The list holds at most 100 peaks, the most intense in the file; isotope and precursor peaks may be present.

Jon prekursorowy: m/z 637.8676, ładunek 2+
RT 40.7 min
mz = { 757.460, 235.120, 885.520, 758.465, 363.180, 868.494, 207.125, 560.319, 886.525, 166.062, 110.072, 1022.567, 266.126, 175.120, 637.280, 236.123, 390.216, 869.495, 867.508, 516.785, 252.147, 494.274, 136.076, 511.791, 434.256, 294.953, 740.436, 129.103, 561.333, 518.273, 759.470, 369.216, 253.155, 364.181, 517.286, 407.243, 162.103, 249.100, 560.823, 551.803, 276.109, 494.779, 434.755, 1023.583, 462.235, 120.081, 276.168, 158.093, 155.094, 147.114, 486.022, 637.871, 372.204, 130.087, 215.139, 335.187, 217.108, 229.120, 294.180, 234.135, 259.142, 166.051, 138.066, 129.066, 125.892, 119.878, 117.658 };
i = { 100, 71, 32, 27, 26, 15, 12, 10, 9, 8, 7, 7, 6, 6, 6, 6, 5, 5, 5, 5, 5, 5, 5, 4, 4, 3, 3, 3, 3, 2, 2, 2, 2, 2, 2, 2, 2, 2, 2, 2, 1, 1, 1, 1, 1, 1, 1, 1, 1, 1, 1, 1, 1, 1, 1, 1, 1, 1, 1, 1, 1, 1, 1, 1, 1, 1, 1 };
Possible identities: {"(ac)-LPHQPVTAITR": "high"}
Modified residues: acetylation on the N-terminus
Elemental formula: C57H95N17O16
Error: +5.0 ppm
Explained intensity: 84%
Bonds covered: 7 of 10
Protein's organism: Homo sapiens
Observed mass: 1273.721 Da
Fragment matches: 175.120 [y1 +R] | 276.168 [y2 +T] | 561.333 [y5 +TAI] | 757.460 [y7 +PV] | 885.520 [y8 +Q] | 511.791 [y9^2+ +H] | 560.319 [y10^2+ +P] | 253.155 [b2 +(ac)-LP] | 390.216 [b3 +H] | 518.273 [b4 +Q] | 158.093 [y1-NH3] | 259.142 [y2-NH3] | 740.436 [y7-NH3] | 867.508 [y8-H2O] | 868.494 [y8-NH3] | 434.256 [y8-H2O^2+] | 551.803 [y10-NH3^2+] | 372.204 [b3-H2O] | 637.871 [parent^2+] | 207.125 [internal-PH-CO] | 215.139 [internal-IT] | 235.120 [internal-PH] | 266.126 [internal-HQ] | 363.180 [internal-PHQ] | 369.216 [internal-PVTA] | 110.072 [immonium H] | 236.123 [internal-PH isotope] | 364.181 [internal-PHQ isotope] | 434.755 [y8-H2O^2+ isotope] | 560.823 [y10^2+ isotope] | 758.465 [y7 isotope] | 759.470 [y7 2nd isotope] | 869.495 [y8-NH3 isotope] | 886.525 [y8 isotope]

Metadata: Source species: Homo sapiens. Proteins were cut into peptides with trypsin. Fragmentation = HCD.